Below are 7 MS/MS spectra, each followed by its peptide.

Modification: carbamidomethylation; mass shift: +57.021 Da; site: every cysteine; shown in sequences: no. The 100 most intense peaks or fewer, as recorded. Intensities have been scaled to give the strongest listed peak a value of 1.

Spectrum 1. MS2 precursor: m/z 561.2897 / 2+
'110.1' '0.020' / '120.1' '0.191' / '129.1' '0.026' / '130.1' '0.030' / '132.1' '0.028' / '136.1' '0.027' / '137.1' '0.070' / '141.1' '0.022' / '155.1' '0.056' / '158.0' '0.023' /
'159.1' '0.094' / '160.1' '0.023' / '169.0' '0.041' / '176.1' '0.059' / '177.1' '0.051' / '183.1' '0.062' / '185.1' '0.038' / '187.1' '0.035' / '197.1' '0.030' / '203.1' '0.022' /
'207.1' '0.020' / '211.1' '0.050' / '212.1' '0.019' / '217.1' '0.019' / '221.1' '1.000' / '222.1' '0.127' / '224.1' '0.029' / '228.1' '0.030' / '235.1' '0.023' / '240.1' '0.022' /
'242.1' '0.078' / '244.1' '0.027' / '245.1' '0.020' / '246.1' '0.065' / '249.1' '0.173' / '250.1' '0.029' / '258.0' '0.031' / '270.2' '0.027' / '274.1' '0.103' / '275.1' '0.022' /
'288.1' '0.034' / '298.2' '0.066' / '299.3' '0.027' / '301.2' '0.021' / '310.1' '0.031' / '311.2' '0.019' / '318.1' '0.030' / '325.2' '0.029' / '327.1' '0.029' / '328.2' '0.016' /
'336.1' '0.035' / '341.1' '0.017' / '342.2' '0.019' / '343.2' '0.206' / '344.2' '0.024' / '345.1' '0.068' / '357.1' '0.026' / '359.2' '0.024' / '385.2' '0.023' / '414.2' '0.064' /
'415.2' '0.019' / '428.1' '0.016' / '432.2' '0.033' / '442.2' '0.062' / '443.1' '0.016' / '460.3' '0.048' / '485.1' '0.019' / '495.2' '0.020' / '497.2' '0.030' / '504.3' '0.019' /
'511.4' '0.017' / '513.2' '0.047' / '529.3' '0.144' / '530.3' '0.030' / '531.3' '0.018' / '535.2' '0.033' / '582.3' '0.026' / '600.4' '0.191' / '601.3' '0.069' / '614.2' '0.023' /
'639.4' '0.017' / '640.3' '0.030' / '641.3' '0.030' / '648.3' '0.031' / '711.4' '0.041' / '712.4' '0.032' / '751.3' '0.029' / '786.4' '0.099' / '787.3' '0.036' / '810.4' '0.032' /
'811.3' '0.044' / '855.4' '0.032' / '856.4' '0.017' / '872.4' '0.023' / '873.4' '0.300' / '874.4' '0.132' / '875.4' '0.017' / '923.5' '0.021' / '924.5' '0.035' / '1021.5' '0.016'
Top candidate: TFSWASVTSK(+8.01) (99%)
Mods: a heavy SILAC label on K10 | Source protein: Ras GTPase-activating protein-binding protein 1 (G3BP1, Q13283)
Fragment ions: immonium F = 120.1; y1 = 155.1; immonium W = 159.1; a2 = 221.1; y2-18 = 224.1; y2 = 242.1; b2 = 249.1; b3-18 = 318.1; y3-18 = 325.2; b3 = 336.1; y3 = 343.2; y4 = 442.2; y4 iso1 = 443.1; y5 = 529.3; y5 iso1 = 530.3; y6-18 = 582.3; y6 = 600.4; y6 iso1 = 601.3; y7 = 786.4; y7 iso1 = 787.3; y8-18 = 855.4; y8 = 873.4; y8 iso1 = 874.4

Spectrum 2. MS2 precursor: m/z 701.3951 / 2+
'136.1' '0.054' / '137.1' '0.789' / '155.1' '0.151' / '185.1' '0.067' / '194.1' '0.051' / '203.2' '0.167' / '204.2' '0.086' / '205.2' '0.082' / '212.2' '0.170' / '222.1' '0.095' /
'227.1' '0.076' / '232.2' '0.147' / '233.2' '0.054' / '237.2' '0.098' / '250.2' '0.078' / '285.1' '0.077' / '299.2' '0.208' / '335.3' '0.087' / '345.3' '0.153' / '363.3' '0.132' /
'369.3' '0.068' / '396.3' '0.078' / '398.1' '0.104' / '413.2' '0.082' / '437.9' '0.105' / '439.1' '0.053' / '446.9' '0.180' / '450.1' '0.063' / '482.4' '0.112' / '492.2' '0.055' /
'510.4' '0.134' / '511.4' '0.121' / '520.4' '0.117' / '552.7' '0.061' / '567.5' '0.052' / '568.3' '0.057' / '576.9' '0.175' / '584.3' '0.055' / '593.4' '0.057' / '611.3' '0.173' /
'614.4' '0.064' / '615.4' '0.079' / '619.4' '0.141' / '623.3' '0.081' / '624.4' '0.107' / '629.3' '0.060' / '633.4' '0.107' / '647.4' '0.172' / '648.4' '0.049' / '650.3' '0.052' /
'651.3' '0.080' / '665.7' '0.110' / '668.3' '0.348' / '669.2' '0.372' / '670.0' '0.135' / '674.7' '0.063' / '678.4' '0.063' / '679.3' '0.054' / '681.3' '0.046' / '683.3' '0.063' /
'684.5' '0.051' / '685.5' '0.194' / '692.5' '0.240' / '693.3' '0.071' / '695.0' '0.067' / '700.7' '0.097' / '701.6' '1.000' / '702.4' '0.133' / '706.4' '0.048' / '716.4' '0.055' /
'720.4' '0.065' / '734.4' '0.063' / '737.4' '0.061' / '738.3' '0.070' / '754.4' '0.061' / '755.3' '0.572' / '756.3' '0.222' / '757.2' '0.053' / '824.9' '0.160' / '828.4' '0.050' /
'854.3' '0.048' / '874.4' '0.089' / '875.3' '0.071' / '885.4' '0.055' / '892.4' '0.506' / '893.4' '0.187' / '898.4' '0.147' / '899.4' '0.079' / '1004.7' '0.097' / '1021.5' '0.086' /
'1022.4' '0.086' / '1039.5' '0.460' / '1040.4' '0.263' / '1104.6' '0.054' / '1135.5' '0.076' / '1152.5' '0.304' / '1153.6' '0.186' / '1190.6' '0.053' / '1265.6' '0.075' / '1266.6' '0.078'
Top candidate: K(+8.01)IIFHSGPTNSGK(+8.01) (99%)
Mods: a heavy SILAC label on K1 and a heavy SILAC label on K13 | Source protein: ATP-dependent RNA helicase SUPV3L1, mitochondrial (SUPV3L1, Q8IYB8)
Fragment ions: y1-18 = 137.1; y1 = 155.1; y2-18 = 194.1; y2 = 212.2; a2 = 222.1; b2-18 = 232.2; b2 = 250.2; y3 = 299.2; a3 = 335.3; b3-18 = 345.3; b3 = 363.3; y4 = 413.2; y9(2+) = 446.9; b4-18 = 492.2; b4 = 510.4; y10(2+) = 520.4; y11(2+) = 576.9; y6-18 = 593.4; y6 = 611.3; a5 = 619.4; b12(2+) or y12-18(2+) = 624.4; b5-18 = 629.3; y12(2+) = 633.4; b5 = 647.4; b5 iso1 = 648.4; y7-18 = 650.3; y7-17 = 651.3; y7 = 668.3; prec-18(2+) = 692.5; a6 = 706.4; b6-18 = 716.4; b6 = 734.4; y8-18 = 737.4; y8-17 = 738.3; y8 = 755.3; y8 iso1 = 756.3; y9-18 = 874.4; y9 = 892.4; y9 iso1 = 893.4; y10-18 = 1021.5; y10-17 = 1022.4; y10 = 1039.5; y10 iso1 = 1040.4; y11-17 = 1135.5; y11 = 1152.5; y11 iso1 = 1153.6; b11 = 1190.6; y12 = 1265.6

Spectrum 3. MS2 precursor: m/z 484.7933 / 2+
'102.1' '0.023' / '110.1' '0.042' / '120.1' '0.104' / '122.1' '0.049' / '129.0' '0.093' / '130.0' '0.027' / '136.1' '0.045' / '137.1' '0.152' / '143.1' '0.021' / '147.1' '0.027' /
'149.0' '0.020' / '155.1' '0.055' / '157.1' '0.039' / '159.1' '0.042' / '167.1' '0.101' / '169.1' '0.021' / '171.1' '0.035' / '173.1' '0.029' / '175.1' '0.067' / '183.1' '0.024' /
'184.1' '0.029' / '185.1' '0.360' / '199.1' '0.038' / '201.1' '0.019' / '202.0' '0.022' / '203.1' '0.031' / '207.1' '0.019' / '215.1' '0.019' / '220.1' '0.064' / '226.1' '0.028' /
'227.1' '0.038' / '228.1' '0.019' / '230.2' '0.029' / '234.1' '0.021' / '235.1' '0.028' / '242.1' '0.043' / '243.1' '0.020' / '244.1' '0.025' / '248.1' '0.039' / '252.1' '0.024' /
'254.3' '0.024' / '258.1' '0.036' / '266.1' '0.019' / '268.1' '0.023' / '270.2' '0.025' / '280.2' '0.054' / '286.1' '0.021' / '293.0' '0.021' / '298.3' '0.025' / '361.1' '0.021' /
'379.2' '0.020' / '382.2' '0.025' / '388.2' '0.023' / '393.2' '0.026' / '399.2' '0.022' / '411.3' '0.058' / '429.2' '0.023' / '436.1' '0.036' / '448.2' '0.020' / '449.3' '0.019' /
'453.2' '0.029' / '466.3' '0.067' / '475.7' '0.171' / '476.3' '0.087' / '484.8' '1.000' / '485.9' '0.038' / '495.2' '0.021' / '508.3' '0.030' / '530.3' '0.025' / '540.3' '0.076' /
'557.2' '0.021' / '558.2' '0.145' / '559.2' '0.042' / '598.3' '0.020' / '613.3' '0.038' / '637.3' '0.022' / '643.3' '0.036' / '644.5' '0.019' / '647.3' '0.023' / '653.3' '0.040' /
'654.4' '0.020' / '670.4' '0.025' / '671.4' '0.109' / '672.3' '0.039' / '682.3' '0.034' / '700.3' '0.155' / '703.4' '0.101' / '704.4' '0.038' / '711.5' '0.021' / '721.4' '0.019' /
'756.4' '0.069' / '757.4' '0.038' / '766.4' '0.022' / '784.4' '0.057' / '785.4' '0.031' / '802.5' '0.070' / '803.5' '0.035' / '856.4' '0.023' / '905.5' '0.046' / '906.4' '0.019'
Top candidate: R(+10.01)VYEILR(+10.01) (99%)
Mods: a heavy SILAC label on R1 and a heavy SILAC label on R7 | Source protein: Histone acetyltransferase type B catalytic subunit (HAT1, O14929)
Fragment ions: immonium Y = 136.1; y1-18 = 167.1; y1 = 185.1; b2-18 = 248.1; b2 = 266.1; y2-18 = 280.2; y2 = 298.3; y3 = 411.3; b3 = 429.2; prec-18(2+) = 475.7; a4 = 530.3; b4 = 558.2; b4 iso1 = 559.2; b5-18 = 653.3; b5 = 671.4; b5 iso1 = 672.3; y5 = 703.4; y5 iso1 = 704.4; a6 = 756.4; b6-18 = 766.4; b6 = 784.4; y6 = 802.5; y6 iso1 = 803.5

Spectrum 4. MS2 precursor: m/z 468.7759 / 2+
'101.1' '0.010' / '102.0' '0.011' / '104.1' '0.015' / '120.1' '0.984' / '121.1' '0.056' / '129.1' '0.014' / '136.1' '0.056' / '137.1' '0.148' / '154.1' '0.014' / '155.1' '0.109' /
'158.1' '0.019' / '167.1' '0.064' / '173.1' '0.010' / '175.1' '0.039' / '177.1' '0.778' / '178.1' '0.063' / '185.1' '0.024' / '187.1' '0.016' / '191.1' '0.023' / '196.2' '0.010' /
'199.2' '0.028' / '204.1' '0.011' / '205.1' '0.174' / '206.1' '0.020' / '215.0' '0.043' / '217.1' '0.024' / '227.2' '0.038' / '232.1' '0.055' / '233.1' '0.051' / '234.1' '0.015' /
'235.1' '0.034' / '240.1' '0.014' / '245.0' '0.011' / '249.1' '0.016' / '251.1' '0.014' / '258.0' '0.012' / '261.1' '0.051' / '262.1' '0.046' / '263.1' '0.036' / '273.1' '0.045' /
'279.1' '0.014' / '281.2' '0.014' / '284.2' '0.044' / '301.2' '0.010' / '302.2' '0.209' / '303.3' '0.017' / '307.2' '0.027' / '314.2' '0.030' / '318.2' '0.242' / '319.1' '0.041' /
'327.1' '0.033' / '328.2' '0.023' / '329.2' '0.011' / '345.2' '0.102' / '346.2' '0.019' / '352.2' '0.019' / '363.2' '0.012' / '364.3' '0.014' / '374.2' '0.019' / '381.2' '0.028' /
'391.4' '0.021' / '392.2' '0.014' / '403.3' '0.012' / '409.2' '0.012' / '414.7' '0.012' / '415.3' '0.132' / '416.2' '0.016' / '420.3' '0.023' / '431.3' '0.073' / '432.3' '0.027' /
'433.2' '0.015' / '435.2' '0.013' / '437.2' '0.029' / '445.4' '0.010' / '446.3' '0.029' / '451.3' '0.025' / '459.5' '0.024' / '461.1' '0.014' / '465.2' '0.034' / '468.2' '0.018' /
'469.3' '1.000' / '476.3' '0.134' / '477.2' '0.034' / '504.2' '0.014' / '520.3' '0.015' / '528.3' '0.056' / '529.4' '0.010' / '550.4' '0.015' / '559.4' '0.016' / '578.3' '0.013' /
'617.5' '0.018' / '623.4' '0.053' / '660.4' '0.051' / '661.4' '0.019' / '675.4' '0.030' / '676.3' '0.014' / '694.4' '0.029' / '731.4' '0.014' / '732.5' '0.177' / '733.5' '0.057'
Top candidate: GFGFILFK(+8.01) (99%)
Mods: a heavy SILAC label on K8 | Source protein: Heterogeneous nuclear ribonucleoprotein A/B (HNRNPAB, Q99729)
Fragment ions: immonium F = 120.1; y1-18 = 137.1; y1 = 155.1; a2 = 177.1; b2 = 205.1; y2-18 = 284.2; y2 = 302.2; a4 = 381.2; y3 = 415.3; y3 iso1 = 416.2; y4 = 528.3; y4 iso1 = 529.4; y5 = 675.4; y5 iso1 = 676.3; y6 = 732.5; y6 iso1 = 733.5

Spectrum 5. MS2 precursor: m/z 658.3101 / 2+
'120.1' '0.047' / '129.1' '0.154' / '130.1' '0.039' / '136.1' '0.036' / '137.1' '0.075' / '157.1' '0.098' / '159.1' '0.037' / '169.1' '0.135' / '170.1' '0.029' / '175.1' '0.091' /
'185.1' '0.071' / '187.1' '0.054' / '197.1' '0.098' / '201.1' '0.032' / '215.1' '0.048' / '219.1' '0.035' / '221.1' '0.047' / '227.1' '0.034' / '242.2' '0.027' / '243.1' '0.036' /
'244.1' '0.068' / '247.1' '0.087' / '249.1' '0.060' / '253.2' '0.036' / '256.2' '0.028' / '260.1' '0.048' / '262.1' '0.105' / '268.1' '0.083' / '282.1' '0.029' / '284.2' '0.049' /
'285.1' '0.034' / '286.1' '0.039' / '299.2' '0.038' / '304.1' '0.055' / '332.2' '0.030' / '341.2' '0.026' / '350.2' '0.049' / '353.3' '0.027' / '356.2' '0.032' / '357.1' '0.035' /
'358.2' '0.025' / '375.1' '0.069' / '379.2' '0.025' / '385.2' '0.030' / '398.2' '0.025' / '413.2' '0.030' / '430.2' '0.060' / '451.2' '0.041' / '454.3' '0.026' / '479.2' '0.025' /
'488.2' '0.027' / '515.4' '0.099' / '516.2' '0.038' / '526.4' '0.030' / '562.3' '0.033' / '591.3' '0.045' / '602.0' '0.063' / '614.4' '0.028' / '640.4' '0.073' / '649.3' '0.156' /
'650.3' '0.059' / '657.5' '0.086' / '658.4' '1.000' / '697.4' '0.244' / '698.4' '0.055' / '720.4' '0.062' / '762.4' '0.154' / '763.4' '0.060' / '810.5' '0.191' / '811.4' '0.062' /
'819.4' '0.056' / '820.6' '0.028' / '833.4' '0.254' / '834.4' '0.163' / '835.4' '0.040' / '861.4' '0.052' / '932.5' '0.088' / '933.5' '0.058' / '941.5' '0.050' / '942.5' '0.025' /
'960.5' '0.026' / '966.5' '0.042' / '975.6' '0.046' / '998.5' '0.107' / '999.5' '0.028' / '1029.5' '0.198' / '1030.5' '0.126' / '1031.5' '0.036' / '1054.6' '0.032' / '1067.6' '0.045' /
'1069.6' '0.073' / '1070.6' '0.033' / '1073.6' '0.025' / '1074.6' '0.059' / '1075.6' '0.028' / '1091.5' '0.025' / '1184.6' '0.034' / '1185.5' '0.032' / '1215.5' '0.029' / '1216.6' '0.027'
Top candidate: MDAGMIGNQVNR(+10.01) (99%)
Mods: a heavy SILAC label on R12 | Source protein: N-alpha-acetyltransferase 35, NatC auxiliary subunit (NAA35, Q5VZE5)
Fragment ions: y1 = 185.1; a2 = 219.1; b2 = 247.1; y2-17 = 282.1; y2 = 299.2; b4-18 = 357.1; b4 = 375.1; y3 = 398.2; b5-18 = 488.2; y4 = 526.4; y5 = 640.4; prec-18(2+) = 649.3; y6 = 697.4; y6 iso1 = 698.4; y7 = 810.5; y7 iso1 = 811.4; y8 = 941.5; y8 iso1 = 942.5; y9 = 998.5; y10 = 1069.6; y10 iso1 = 1070.6; y11 = 1184.6; y11 iso1 = 1185.5

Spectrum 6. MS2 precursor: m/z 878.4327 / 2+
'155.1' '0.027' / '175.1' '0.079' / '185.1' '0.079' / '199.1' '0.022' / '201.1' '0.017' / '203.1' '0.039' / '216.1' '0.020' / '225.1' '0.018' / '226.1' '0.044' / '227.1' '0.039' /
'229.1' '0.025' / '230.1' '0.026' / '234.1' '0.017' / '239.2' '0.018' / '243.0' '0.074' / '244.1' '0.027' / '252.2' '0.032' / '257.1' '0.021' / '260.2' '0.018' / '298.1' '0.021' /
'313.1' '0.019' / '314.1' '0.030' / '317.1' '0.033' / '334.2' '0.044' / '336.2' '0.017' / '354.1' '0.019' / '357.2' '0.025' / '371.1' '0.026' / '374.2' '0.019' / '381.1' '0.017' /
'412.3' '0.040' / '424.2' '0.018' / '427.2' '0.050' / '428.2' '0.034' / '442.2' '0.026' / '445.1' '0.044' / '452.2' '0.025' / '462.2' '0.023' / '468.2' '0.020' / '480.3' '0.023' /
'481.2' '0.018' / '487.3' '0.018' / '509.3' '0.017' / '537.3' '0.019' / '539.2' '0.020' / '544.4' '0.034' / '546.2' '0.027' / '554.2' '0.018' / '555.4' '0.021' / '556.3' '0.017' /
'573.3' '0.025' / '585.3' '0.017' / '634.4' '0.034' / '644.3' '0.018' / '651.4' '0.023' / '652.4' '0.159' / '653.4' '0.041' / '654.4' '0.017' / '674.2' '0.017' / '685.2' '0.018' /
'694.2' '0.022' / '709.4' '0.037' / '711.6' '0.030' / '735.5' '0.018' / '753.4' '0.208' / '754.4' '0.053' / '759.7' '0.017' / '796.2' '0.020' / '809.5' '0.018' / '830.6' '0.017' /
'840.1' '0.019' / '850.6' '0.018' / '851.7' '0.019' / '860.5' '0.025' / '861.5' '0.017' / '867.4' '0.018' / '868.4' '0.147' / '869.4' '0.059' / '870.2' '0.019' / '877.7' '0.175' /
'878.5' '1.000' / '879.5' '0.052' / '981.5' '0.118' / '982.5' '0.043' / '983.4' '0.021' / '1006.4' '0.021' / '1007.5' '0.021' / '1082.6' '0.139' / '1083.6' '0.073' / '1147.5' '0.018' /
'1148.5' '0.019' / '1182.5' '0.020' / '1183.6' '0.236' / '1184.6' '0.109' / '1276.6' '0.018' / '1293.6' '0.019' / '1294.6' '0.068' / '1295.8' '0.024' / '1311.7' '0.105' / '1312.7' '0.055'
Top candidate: AMNQQTTLDTPQLER(+10.01) (99%)
Mods: a heavy SILAC label on R15 | Source protein: E3 ubiquitin-protein ligase UBR5 (UBR5, O95071)
Fragment ions: a2 = 175.1; y1 = 185.1; b2 = 203.1; y2 = 314.1; b3 = 317.1; y3 = 427.2; b4 = 445.1; y4-18 = 537.3; y4 = 555.4; b5 = 573.3; y5-18 = 634.4; y5 = 652.4; y5 iso1 = 653.4; b6 = 674.2; y6-18 = 735.5; y6 = 753.4; y6 iso1 = 754.4; y7-18 = 850.6; y7 = 868.4; y8 = 981.5; y8 iso1 = 982.5; y9 = 1082.6; y9 iso1 = 1083.6; y10 = 1183.6; y10 iso1 = 1184.6; y11-18 = 1293.6; y11-17 = 1294.6; y11-17 iso1 = 1295.8; y11 = 1311.7

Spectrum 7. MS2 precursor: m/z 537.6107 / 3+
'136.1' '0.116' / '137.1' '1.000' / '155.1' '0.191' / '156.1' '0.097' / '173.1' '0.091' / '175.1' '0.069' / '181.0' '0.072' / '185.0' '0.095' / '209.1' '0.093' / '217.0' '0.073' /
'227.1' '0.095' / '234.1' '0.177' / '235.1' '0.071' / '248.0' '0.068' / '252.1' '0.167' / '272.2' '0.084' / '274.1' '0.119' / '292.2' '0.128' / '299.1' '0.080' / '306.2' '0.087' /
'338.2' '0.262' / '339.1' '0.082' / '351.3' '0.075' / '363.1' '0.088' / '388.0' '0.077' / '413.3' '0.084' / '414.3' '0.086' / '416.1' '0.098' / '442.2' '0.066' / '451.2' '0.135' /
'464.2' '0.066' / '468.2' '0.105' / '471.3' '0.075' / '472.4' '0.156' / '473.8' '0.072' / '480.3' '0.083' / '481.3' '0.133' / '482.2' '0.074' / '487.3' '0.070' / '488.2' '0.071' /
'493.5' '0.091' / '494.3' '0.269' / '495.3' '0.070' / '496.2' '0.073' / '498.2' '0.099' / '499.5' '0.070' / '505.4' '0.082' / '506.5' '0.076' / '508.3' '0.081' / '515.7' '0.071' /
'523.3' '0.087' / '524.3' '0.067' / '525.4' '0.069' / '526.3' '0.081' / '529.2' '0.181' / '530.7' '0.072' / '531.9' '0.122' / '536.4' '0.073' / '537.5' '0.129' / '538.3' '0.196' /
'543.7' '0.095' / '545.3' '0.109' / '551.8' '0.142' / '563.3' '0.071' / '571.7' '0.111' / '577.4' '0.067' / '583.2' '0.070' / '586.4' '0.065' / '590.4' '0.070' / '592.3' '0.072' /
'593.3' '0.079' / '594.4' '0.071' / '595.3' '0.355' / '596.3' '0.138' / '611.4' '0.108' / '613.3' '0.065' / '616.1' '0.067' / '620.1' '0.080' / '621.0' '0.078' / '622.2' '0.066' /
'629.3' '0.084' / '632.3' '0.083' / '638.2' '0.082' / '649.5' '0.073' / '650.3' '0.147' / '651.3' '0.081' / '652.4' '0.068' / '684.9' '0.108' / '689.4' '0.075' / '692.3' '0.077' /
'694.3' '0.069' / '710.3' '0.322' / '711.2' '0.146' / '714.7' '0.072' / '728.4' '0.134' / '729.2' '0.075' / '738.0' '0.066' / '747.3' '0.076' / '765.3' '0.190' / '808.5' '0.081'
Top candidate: R(+10.01)LAEDDK(+8.01)DGVMAHK(+8.01) (99%)
Mods: a heavy SILAC label on R1, a heavy SILAC label on K7 and a heavy SILAC label on K14
Fragment ions: y1-18 = 137.1; y1 = 155.1; y2-18 = 274.1; y2 = 292.2; b3 = 351.3; y3 = 363.1; y8(2+) = 451.2; b4 = 480.3; b8(2+) = 481.3; y4 = 494.3; y4 iso1 = 495.3; prec-18(3+) = 531.9; y5 = 593.3; b5 = 595.3; b5 iso1 = 596.3; y6-18 = 632.3; y6 = 650.3; y6 iso1 = 651.3; b6-18 = 692.3; b6 = 710.3; b6 iso1 = 711.2; y7 = 765.3

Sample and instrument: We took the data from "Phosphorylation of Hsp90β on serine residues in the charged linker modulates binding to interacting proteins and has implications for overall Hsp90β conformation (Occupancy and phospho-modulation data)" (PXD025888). Species sampled: Homo sapiens. Recorded on Orbitrap Fusion. The fragment scans are low resolution (about ±0.5 m/z).